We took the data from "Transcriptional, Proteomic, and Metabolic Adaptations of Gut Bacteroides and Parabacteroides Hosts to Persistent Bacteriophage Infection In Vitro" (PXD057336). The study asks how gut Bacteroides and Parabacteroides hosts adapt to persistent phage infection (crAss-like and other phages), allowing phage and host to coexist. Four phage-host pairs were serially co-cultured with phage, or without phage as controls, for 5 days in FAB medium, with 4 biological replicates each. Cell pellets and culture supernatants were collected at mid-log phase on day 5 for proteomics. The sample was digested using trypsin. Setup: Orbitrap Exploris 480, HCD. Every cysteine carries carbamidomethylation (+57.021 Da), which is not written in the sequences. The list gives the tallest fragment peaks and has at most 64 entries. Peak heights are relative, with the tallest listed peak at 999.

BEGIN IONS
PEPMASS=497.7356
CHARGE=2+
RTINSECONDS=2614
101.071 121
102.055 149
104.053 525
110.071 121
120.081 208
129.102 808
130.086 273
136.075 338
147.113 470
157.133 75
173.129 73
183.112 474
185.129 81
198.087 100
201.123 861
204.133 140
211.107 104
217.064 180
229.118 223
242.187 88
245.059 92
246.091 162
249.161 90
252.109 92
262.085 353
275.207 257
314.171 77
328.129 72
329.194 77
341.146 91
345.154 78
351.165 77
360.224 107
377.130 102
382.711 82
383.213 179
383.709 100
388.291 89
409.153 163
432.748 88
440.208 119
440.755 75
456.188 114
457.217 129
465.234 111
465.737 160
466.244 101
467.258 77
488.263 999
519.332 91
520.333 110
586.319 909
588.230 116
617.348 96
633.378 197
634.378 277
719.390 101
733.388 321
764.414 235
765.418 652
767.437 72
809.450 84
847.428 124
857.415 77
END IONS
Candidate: M[Oxidation]NFPENVK [near certain, 99%]
Elemental formula: C43H67N11O14S
Calculated monoisotopic mass: 993.4590 Da
Precursor mass error: -2.3 ppm
Bond coverage: 5 of 7
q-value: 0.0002
Species: Bacteroides intestinalis
Neutral mass: 993.457 Da
Fragment ions:
mz,ion
147.113,y1
360.224,y3
586.319,y5
733.388,y6
847.428,y7
262.085,b2
409.153,b3
129.102,y1-18
130.086,y1-17
198.087,b2-64
245.059,b2-17
345.154,b3-64
465.737,prec-64^2
341.146,int. PEN
102.055,immonium E
104.053,immonium M
120.081,immonium F